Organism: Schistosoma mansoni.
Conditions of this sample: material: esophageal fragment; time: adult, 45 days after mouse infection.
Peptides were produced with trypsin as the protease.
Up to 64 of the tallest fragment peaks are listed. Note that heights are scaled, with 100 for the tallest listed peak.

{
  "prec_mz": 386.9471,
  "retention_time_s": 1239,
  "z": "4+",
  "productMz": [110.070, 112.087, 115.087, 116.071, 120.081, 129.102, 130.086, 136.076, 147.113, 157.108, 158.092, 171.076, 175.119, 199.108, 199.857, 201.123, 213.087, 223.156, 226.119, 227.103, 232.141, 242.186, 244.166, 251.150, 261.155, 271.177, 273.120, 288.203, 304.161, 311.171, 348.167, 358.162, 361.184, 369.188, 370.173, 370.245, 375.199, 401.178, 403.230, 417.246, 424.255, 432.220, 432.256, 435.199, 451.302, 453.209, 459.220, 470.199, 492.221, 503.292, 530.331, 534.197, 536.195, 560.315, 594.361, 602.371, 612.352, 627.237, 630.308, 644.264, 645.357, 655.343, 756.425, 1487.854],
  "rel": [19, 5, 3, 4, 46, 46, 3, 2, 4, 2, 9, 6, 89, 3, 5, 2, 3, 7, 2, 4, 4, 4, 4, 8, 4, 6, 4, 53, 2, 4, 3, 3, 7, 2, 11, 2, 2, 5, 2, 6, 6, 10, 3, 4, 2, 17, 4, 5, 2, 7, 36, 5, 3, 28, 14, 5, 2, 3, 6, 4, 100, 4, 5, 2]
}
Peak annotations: y1 +R 175.119, y2 +L 288.203, y3 +D 403.230, y10+++ 435.199, b2 +KL 242.186, b3 +Q 370.245, y1-H2O 157.108, y1-NH3 158.092, y2-NH3 271.177, int. DER 401.178, imm(R-NH3) 112.087
Candidates:
#1 KLQEDQDERDLR (90%)
Mods: none
Calculated monoisotopic mass: 1543.7590 Da
Share of listed intensity explained: 27%
Cleavages seen: 5 of 11
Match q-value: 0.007
Order taken from the database: K1-L2, E4-R9